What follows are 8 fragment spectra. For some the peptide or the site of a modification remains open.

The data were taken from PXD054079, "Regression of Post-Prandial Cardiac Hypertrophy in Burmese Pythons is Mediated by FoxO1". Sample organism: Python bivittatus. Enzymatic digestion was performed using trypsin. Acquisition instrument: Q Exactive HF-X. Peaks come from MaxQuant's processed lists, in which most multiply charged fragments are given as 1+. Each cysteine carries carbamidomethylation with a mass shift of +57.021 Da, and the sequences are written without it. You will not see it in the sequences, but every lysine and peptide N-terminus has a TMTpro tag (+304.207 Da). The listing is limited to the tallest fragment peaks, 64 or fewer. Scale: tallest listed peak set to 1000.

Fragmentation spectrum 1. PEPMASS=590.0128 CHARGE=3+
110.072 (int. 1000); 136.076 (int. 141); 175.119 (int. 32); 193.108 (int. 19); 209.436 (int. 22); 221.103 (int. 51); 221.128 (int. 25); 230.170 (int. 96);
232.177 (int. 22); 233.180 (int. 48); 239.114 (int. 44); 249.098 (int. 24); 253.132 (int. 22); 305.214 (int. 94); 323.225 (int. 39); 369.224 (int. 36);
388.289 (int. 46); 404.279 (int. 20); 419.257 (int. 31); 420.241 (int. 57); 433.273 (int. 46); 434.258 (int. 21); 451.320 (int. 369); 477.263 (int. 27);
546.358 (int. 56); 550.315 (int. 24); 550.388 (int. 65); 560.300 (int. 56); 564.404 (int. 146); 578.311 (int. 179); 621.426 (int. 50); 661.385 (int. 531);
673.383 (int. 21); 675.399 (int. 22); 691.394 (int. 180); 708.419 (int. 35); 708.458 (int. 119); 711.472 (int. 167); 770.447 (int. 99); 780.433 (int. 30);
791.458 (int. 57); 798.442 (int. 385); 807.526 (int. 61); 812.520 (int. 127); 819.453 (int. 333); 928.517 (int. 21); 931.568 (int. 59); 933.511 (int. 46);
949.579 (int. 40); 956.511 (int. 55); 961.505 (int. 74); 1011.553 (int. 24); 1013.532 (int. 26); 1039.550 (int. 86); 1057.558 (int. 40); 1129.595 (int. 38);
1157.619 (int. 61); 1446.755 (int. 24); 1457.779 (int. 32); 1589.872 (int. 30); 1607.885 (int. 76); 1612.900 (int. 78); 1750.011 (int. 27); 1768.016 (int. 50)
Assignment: GAIDHYVSAVK 0.99
Calculated monoisotopic mass: 1767.0176 Da
Bonds covered: 9 of 10
Fragment matches:
ion	m/z
immonium H	110.072
b4	661.385
b5	798.442
y1	451.320
immonium Y	136.076
y4	708.458
a5	770.447
intact tag	305.214
b6	961.505
y2	550.388
y5	807.526
b3	546.358
y3	621.426
prec	1768.016
b2	433.273
a6	933.511
b8-H2O	1129.595
b5-H2O	780.433
Further peaks fit a co-eluting peptide: DGTLQHTFLK (3+), giving b2 477.263, y2 564.404, b3 578.311, b4 691.394, y3 711.472, y4 812.520, b5 819.453, y5 949.579, b6 956.511, b7 1057.558

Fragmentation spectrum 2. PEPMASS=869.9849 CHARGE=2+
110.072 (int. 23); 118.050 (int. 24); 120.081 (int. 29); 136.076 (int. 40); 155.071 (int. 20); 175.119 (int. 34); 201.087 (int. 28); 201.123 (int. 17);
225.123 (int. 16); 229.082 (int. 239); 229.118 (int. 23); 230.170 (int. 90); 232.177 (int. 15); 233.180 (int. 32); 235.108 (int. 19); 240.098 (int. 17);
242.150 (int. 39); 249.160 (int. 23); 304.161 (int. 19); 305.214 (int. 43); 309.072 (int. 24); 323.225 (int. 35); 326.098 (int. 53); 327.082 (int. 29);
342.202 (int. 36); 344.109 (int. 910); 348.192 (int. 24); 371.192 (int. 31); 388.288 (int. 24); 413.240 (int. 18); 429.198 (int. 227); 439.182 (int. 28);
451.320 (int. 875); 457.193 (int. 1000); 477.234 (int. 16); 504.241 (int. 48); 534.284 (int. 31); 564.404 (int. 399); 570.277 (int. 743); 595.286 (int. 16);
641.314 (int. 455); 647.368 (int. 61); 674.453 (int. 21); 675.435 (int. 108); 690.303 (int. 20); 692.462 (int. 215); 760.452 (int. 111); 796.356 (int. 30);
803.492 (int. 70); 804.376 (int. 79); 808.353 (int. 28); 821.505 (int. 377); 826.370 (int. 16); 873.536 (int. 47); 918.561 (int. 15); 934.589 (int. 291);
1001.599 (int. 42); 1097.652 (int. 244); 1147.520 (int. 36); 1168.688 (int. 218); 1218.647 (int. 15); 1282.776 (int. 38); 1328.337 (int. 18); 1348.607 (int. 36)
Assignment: none found

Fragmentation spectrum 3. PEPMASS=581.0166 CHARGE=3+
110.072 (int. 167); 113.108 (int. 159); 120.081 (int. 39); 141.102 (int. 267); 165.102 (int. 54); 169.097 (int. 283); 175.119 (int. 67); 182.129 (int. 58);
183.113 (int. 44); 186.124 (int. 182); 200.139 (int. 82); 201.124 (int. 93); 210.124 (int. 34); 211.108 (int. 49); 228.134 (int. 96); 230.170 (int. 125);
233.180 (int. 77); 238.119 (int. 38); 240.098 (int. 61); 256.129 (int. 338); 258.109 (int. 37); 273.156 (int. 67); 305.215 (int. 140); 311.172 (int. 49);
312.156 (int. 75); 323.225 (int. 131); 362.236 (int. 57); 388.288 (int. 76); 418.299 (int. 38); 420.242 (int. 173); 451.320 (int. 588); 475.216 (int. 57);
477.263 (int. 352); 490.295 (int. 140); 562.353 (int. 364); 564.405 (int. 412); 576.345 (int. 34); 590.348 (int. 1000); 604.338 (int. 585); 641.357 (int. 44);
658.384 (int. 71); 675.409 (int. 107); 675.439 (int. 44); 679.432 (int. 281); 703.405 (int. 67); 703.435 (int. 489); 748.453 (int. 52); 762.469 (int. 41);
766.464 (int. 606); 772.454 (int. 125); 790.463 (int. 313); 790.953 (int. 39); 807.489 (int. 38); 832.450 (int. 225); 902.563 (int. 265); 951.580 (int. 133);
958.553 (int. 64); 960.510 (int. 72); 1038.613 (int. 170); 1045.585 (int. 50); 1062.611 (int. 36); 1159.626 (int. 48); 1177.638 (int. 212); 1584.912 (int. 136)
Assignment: no reliable match

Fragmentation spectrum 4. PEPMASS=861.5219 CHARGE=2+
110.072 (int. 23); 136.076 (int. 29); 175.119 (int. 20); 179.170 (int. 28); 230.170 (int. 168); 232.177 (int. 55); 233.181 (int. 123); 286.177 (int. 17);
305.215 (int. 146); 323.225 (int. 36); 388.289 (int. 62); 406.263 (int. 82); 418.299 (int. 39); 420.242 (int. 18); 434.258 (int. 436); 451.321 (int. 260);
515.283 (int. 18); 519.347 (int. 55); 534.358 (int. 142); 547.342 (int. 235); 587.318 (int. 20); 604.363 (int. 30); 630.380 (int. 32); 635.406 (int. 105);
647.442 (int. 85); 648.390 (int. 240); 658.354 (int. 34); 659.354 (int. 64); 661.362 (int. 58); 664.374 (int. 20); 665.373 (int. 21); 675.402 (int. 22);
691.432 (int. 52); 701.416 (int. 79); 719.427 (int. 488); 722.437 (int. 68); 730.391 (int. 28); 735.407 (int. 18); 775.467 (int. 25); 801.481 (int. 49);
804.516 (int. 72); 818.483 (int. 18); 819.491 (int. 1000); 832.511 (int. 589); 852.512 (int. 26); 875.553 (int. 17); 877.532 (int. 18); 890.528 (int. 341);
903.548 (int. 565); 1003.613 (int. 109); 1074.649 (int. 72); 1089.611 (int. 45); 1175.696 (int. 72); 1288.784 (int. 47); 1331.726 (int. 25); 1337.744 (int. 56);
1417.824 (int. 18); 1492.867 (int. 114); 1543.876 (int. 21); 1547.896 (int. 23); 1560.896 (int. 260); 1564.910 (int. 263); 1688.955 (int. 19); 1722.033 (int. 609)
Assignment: no peptide assigned

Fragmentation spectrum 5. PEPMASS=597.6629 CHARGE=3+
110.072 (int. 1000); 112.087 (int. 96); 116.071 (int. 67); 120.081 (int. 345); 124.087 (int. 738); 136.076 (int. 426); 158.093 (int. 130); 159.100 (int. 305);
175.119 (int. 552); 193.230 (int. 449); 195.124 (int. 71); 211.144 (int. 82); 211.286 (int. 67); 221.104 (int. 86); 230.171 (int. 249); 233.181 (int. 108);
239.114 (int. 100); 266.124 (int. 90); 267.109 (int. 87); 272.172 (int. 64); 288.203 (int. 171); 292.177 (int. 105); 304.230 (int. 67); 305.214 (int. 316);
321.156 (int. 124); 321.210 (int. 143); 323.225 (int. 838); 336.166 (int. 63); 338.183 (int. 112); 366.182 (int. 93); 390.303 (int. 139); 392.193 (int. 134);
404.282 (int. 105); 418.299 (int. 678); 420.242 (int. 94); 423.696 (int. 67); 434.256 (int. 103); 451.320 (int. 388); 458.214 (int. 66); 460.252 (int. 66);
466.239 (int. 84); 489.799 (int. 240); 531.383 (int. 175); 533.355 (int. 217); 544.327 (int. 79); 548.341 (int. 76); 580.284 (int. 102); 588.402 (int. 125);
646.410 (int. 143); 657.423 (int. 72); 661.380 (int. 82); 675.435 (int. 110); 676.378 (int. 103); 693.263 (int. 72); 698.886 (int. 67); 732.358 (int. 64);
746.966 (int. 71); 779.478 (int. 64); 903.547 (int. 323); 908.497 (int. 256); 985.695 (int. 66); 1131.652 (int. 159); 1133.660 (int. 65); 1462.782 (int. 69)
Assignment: no reliable match

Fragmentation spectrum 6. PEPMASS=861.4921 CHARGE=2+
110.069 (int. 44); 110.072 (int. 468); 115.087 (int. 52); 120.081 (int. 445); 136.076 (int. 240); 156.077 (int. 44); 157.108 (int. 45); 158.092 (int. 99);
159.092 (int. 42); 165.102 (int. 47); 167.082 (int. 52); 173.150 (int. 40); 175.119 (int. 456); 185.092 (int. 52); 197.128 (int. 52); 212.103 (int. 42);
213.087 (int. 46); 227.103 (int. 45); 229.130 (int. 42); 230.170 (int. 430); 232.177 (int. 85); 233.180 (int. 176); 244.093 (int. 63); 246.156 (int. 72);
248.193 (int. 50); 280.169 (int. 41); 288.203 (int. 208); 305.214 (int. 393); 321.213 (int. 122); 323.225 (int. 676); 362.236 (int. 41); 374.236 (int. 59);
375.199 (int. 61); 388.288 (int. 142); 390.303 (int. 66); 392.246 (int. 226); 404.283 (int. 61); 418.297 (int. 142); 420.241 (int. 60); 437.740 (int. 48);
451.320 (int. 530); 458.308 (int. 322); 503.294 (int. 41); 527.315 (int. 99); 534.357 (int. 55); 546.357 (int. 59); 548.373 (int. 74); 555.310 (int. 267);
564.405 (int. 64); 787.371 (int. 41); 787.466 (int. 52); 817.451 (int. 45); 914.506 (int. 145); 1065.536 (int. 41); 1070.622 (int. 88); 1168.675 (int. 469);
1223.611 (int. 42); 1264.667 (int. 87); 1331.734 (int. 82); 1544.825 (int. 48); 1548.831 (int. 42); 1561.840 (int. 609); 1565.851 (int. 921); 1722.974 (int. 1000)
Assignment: SYPPSTLVDLVAR 0.85 / something else 0.15
Calculated monoisotopic mass: 1720.9684 Da
Bonds covered: 6 of 12
Fragment matches:
ion	m/z
y1	175.119
intact tag	305.214
y4	458.308
b2	555.310
immonium Y	136.076
b1	392.246
a2	527.315
y1-NH3	158.092
y10	1070.622
b9	1264.667
y2	246.156
y1-H2O	157.108
y2-NH3	229.130

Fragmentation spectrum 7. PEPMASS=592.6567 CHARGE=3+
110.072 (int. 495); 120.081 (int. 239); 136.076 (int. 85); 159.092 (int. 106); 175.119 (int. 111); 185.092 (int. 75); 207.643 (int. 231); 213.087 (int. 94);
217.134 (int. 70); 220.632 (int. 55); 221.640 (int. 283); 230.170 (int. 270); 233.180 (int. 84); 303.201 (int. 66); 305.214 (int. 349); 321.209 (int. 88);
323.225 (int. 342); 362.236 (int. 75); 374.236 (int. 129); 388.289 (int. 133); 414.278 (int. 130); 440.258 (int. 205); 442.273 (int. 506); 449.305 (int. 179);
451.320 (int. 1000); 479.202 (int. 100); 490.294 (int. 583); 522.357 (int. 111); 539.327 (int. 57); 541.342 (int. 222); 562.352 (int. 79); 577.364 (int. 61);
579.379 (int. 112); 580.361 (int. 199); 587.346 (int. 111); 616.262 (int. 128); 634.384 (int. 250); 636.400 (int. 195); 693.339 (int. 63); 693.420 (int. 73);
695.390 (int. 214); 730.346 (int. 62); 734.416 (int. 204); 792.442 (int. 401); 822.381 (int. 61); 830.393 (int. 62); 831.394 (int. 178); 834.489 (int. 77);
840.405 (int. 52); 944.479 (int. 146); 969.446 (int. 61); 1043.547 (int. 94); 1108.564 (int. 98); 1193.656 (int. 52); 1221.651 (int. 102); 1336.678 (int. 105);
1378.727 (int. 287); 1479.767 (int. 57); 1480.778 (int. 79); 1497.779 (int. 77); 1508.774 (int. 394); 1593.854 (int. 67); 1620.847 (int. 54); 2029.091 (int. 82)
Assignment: no peptide assigned

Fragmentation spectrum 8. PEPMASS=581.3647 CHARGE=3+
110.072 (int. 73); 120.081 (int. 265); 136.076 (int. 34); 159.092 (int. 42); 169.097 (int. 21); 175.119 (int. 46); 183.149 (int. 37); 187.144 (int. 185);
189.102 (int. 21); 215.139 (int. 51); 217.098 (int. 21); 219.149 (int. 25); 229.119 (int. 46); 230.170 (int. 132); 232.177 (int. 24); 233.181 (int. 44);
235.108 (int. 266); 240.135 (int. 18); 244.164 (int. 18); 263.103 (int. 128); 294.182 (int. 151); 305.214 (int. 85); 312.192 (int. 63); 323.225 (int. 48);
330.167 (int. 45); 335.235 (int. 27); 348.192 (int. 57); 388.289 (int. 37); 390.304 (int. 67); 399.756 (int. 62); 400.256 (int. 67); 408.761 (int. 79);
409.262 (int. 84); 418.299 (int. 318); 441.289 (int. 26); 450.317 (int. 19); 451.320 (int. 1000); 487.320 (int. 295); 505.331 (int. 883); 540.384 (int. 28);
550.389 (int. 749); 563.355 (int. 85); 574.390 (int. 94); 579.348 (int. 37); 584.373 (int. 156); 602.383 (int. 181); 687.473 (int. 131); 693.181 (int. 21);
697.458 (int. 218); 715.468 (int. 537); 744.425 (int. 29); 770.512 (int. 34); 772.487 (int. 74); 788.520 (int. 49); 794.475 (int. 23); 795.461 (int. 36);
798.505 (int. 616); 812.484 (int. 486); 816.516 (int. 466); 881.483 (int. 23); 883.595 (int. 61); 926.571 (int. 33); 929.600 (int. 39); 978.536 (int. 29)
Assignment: RILQETVFK 0.50 / RILQETFVK 0.05 / something else 0.45
Fragment matches for the first candidate:
ion	m/z
y1	451.320
y4	798.505
immonium F	120.081
y3	697.458
intact tag	305.214
y4++	399.756
internal TVF	348.192
internal ETV	330.167
b5-H2O	926.571